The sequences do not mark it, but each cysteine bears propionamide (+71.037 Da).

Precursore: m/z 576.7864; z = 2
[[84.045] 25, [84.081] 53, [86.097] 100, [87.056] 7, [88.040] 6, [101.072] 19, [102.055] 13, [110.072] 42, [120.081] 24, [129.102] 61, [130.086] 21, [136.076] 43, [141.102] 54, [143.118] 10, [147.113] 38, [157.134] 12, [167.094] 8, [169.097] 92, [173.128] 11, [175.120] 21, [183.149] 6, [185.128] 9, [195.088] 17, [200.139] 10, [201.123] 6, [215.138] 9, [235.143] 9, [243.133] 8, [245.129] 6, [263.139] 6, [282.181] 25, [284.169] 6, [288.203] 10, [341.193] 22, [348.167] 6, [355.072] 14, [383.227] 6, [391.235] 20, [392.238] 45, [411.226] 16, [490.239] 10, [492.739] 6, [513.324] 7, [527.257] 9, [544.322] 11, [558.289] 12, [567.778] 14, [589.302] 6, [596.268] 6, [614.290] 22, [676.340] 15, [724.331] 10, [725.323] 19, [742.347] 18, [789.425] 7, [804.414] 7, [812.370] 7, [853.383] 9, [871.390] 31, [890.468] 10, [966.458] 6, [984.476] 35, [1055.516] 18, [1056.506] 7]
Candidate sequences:
#1 PALEQSADGHK (very strong, 99%)
PTMs: none
Chemical formula: C48H77N15O18
Monoisotopic mass: 1151.5571 Da
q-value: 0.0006
Source protein: RNA-binding protein 10 (RBM10, P98175)
Residues: 617-627
Species: Homo sapiens
Neutral mass: 1151.558 Da
Fragment ions: immonium L/I 86.097, b(2) 169.097, y(1)-H2O 129.102, a(2) 141.102, immonium K-NH3 84.081, immonium H 110.072, y(1) 147.113, y(9) 984.476, y(8) 871.390, immonium E-H2O 84.045, b(3) 282.181, y(6) 614.290, y(3) 341.193, y(1)-NH3 130.086, y(7)-NH3 725.323, immonium Q 101.072, y(7) 742.347, y(10) 1055.516, int GH 195.088, b(4) 411.226, precursor-H2O++ 567.778, immonium E 102.055, int AL-CO 157.134, y(7)-H2O 724.331, int LE-CO 215.138, y(8)-H2O 853.383, int AL 185.128, y(5) 527.257, int LE 243.133, int GH-CO 167.094, y(2) 284.169, immonium D 88.040, y(9)++ 492.739, y(9)-H2O 966.458, a(4) 383.227

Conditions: This sample is of Homo sapiens origin. The sample: material: anti-Flag immunoprecipitate from whole-cell lysate; extract: Flag affinity pull-down, SDS-PAGE gel bands. The protease here was trypsin. Acquired on Q Exactive HF with HCD.